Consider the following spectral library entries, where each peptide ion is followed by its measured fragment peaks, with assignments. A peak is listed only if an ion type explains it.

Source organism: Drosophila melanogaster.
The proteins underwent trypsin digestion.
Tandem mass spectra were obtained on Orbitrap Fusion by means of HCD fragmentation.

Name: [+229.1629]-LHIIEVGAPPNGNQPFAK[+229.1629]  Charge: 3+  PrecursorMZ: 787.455
- productMz:120.081, abundance:3, ann:Imm-F
- productMz:212.103, abundance:6, ann:int(PN)
- productMz:230.170, abundance:33, ann:intact tag
- productMz:269.124, abundance:3, ann:int(PNG)
- productMz:297.202, abundance:9, ann:b3^2
- productMz:309.155, abundance:9, ann:int(PPN)
- productMz:315.259, abundance:6, ann:a1
- productMz:325.186, abundance:5, ann:int(VGAP)
- productMz:343.254, abundance:19, ann:b1
- productMz:346.220, abundance:5, ann:y4^2
- productMz:353.744, abundance:8, ann:b4^2
- productMz:366.177, abundance:7, ann:int(PPNG)
- productMz:376.275, abundance:31, ann:y1
- productMz:383.167, abundance:6, ann:int(PNGN)
- productMz:418.265, abundance:22, ann:b5^2
- productMz:447.312, abundance:31, ann:y2
- productMz:452.318, abundance:7, ann:a2
- productMz:467.799, abundance:3, ann:b6^2
- productMz:480.220, abundance:14, ann:int(PPNGN)
- productMz:480.312, abundance:63, ann:b2
- productMz:496.310, abundance:11, ann:b7^2
- productMz:511.225, abundance:5, ann:int(PNGNQ)
- productMz:565.402, abundance:10, ann:a3
- productMz:593.397, abundance:52, ann:b3
- productMz:594.380, abundance:16, ann:y3
- productMz:601.329, abundance:4, ann:y9^2
- productMz:601.830, abundance:4, ann:y9^2 M+1
- productMz:608.278, abundance:16, ann:int(PPNGNQ)
- productMz:641.343, abundance:10, ann:y10-17^2
- productMz:641.844, abundance:10, ann:y10-17^2 M+1
- productMz:649.856, abundance:30, ann:y10^2
- productMz:650.357, abundance:34, ann:y10^2 M+1
- productMz:678.485, abundance:3, ann:a4
- productMz:691.433, abundance:100, ann:y4
- productMz:706.480, abundance:26, ann:b4
- productMz:802.464, abundance:9, ann:y5-17
- productMz:807.528, abundance:6, ann:a5
- productMz:819.491, abundance:4, ann:y5
- productMz:835.523, abundance:36, ann:b5
- productMz:906.596, abundance:3, ann:a6
- productMz:934.591, abundance:16, ann:b6
- productMz:990.555, abundance:5, ann:y7
- productMz:991.613, abundance:37, ann:b7
- productMz:1034.655, abundance:8, ann:a8
- productMz:1062.650, abundance:24, ann:b8
- productMz:1104.599, abundance:3, ann:y8
- productMz:1184.626, abundance:3, ann:y9-17
- productMz:1201.652, abundance:6, ann:y9
- productMz:1298.705, abundance:3, ann:y10
- productMz:1299.707, abundance:4, ann:y10 M+1
Certainty: 0.99

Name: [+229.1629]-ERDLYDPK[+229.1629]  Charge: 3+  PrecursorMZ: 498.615
- productMz:136.075, abundance:20, ann:Imm-Y
- productMz:230.170, abundance:21, ann:intact tag
- productMz:237.167, abundance:9, ann:y2^2
- productMz:258.160, abundance:4, ann:b2^2
- productMz:279.097, abundance:2, ann:int(YD)
- productMz:315.673, abundance:26, ann:b3^2
- productMz:331.217, abundance:1, ann:a1
- productMz:359.212, abundance:3, ann:b1
- productMz:372.215, abundance:3, ann:b4^2
- productMz:376.275, abundance:20, ann:y1
- productMz:453.746, abundance:6, ann:b5^2
- productMz:473.327, abundance:100, ann:y2
- productMz:502.255, abundance:1, ann:b6-18^2
- productMz:511.260, abundance:80, ann:b6^2
- productMz:515.312, abundance:1, ann:b2
- productMz:588.354, abundance:4, ann:y3
- productMz:613.313, abundance:37, ann:b3-17
- productMz:630.339, abundance:3, ann:b3
- productMz:726.397, abundance:20, ann:b4-17
- productMz:743.424, abundance:2, ann:b4
- productMz:751.417, abundance:2, ann:y4
- productMz:864.502, abundance:1, ann:y5
- productMz:878.492, abundance:2, ann:a5
- productMz:889.460, abundance:2, ann:b5-17
- productMz:906.487, abundance:3, ann:b5
- productMz:1004.487, abundance:6, ann:b6-17
- productMz:1021.513, abundance:14, ann:b6
Certainty: 0.99

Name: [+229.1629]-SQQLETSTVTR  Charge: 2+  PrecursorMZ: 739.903
- productMz:158.092, abundance:13, ann:y1-17
- productMz:175.119, abundance:59, ann:y1
- productMz:201.123, abundance:6, ann:int(TV)
- productMz:230.170, abundance:100, ann:intact tag
- productMz:243.133, abundance:5, ann:int(LE)
- productMz:259.139, abundance:27, ann:y2-17
- productMz:276.166, abundance:12, ann:y2
- productMz:289.207, abundance:17, ann:a1
- productMz:317.201, abundance:31, ann:b1
- productMz:353.181, abundance:5, ann:int(QLE-18)
- productMz:358.207, abundance:6, ann:y3-17
- productMz:371.191, abundance:5, ann:int(QLE)
- productMz:375.234, abundance:8, ann:y3
- productMz:417.265, abundance:12, ann:a2
- productMz:427.249, abundance:6, ann:b2-18
- productMz:445.259, abundance:32, ann:b2
- productMz:476.282, abundance:7, ann:y4
- productMz:545.323, abundance:13, ann:a3
- productMz:563.314, abundance:12, ann:y5
- productMz:573.318, abundance:65, ann:b3
- productMz:658.407, abundance:11, ann:a4
- productMz:664.361, abundance:38, ann:y6
- productMz:686.402, abundance:42, ann:b4
- productMz:730.898, abundance:21, ann:prec-18^2
- productMz:731.395, abundance:24, ann:prec-17^2
- productMz:787.450, abundance:8, ann:a5
- productMz:793.403, abundance:21, ann:y7
- productMz:815.444, abundance:53, ann:b5
- productMz:888.500, abundance:5, ann:a6
- productMz:906.487, abundance:22, ann:y8
- productMz:916.493, abundance:19, ann:b6
- productMz:985.513, abundance:14, ann:b7-18
- productMz:1003.523, abundance:15, ann:b7
- productMz:1017.517, abundance:7, ann:y9-17
- productMz:1034.545, abundance:19, ann:y9
- productMz:1076.573, abundance:5, ann:a8
- productMz:1086.560, abundance:22, ann:b8-18
- productMz:1104.571, abundance:16, ann:b8
- productMz:1145.576, abundance:7, ann:y10-17
- productMz:1162.603, abundance:16, ann:y10
Certainty: 0.99